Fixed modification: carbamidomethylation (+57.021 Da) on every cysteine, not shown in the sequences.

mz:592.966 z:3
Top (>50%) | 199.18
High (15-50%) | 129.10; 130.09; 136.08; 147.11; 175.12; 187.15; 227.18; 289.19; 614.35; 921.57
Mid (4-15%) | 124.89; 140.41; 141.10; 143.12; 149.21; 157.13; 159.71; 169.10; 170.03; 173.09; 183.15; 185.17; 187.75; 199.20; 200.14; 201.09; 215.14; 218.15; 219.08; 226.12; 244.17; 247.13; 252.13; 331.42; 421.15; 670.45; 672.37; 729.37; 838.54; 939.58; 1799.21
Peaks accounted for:
y1	147.11
y2	218.15
y3	289.19
y6	614.35
b2	227.18
y1-H2O	129.10
y1-NH3	130.09
y2-H2O	200.14
a2	199.18
int. AE-CO	173.09
int. AE	201.09
int. MS	219.08
Candidate: LLAESGMSMKDPLDAAK [good]
Mods: none
Calculated mass: 1775.8798 Da
Cleavages seen: 5 of 16
From protein: Uncharacterized protein (SMACR_06903, A0A8S8ZXC5)
Residues: 511-527
Taxon: Sordaria macrospora
Observed mass: 1775.876 Da
Order not shown by the fragments: A3-D11, P12-D14

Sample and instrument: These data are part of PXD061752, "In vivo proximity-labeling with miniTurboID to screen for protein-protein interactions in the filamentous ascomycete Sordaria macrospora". Derived from Sordaria macrospora. Proteolysis: trypsin. The mass spectrometer was Q Exactive HF. Charge deconvolution was applied to those fragments whose charge was readable.